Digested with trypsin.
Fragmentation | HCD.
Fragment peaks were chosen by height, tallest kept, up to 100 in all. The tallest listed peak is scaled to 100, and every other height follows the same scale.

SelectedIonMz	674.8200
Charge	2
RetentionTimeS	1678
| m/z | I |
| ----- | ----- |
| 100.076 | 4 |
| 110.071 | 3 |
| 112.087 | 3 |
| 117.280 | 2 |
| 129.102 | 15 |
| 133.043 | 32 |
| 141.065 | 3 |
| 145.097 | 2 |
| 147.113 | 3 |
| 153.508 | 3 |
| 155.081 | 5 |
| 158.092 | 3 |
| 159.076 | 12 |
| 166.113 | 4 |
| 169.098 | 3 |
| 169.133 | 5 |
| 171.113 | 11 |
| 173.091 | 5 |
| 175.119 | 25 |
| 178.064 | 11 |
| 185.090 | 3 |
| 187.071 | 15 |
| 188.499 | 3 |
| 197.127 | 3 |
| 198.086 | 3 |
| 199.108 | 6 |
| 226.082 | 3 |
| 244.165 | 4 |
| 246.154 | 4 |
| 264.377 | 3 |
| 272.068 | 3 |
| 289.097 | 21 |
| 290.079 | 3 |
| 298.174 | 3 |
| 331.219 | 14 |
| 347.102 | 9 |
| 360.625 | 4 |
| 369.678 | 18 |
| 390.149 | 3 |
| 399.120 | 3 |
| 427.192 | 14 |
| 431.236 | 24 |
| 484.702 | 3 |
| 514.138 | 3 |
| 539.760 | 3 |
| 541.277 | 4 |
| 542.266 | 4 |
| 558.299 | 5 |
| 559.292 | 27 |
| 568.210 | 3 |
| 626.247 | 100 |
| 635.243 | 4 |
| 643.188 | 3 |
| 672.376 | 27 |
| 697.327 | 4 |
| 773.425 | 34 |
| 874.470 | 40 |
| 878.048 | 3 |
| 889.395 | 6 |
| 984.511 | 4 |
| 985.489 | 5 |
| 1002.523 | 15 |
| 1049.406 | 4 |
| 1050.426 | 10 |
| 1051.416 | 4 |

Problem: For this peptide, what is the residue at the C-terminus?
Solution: Residue: arginine (R).

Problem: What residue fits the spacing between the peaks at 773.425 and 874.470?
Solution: Difference 101.045, in line with threonine (T) (residue mass 101.048).

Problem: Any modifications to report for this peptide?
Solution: Yes, it bears carbamidomethylation on C3.

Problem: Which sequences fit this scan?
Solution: {"GEC(cam)QTTIQGQAR": "99%"}

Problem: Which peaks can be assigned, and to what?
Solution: 112.087 imm(R-NH3) | 133.043 imm(C(cam)) | 158.092 y1-NH3 | 159.076 a2 | 175.119 y1 | 187.071 b2 | 246.154 y2 | 347.102 b3 | 431.236 y4 | 542.266 y5-NH3 | 559.292 y5 | 672.376 y6 | 773.425 y7 | 874.470 y8 | 984.511 y9-H2O | 1002.523 y9

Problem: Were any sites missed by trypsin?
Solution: Count: 0.

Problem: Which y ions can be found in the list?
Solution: y1, y2, y4, y5, y6, y7, y8 and y9.

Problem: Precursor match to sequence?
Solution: Since the calculated m/z is 674.8173, the error works out to +4.0 ppm.

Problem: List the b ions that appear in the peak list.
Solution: b2 and b3.